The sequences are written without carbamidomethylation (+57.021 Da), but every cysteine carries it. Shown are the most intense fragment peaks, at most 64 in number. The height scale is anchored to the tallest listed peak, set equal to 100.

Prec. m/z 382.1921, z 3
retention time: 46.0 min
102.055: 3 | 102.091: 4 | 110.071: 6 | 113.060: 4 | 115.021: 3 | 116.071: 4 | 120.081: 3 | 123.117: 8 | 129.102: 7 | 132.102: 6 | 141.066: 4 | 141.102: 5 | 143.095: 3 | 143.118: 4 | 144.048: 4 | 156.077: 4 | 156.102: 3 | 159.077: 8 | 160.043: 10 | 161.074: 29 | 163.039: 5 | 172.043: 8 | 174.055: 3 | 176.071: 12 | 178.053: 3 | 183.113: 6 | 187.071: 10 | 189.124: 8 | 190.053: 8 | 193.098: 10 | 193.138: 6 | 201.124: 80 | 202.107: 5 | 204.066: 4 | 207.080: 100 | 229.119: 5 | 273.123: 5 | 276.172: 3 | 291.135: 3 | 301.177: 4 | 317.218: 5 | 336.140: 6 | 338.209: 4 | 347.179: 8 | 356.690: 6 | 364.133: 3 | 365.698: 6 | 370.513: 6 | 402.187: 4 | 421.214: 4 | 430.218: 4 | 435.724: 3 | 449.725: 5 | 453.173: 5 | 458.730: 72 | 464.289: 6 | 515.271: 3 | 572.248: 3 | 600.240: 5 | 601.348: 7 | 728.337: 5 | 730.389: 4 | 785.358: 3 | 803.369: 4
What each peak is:
132.10: y1+ +L
189.12: y2+ +G
317.22: y3+ +K
464.29: y4+ +F
601.35: y5+ +H
301.18: y5++
730.39: y6+ +E
365.70: y6++
430.22: y7++ +E
458.73: y8++ +G
515.27: y9++ +L
229.12: b2+ +DL
356.69: y6-H2O++
421.21: y7-H2O++
449.73: y8-H2O++
201.12: a2+
453.17: internal GEEH
102.06: immonium E
110.07: immonium H
120.08: immonium F
Putative IDs:
  DLGEEHFKGL	very high
Mods: none
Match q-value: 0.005
Residues the ladder does not order: none

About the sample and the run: The sample derives from Homo sapiens. Conditions of this sample: genotype: CPE knockout. No protease step here; the peptides were measured undigested. Mass spectrometer used: Orbitrap Exploris 480.